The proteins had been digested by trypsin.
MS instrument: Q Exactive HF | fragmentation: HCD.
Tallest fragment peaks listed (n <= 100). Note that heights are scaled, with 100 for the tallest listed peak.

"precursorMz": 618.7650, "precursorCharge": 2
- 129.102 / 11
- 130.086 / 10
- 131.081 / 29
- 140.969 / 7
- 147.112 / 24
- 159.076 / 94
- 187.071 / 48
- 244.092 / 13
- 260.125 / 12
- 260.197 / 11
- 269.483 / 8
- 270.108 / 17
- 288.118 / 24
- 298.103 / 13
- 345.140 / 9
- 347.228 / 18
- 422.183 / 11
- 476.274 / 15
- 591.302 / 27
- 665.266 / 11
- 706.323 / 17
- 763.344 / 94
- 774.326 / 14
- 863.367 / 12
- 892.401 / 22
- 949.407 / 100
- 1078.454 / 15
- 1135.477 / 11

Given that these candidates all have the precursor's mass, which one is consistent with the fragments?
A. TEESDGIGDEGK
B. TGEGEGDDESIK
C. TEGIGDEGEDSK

Final answer: B, TGEGEGDDESIK. Matched b and y fragment ions: 2 for A, 14 for B and 4 for C.

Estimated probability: 99%
Marked peaks:
| m/z | ion |
|---|---|
| 129.102 | y1-H2O |
| 130.086 | y1-NH3 |
| 131.081 | a2 |
| 147.112 | y1 |
| 159.076 | b2 |
| 187.071 | int(GE) |
| 244.092 | int(GEG) |
| 260.125 | a3 |
| 260.197 | y2 |
| 270.108 | b3-H2O |
| 288.118 | b3 |
| 345.140 | b4 |
| 347.228 | y3 |
| 476.274 | y4 |
| 591.302 | y5 |
| 706.323 | y6 |
| 763.344 | y7 |
| 892.401 | y8 |
| 949.407 | y9 |
| 1078.454 | y10 |
| 1135.477 | y11 |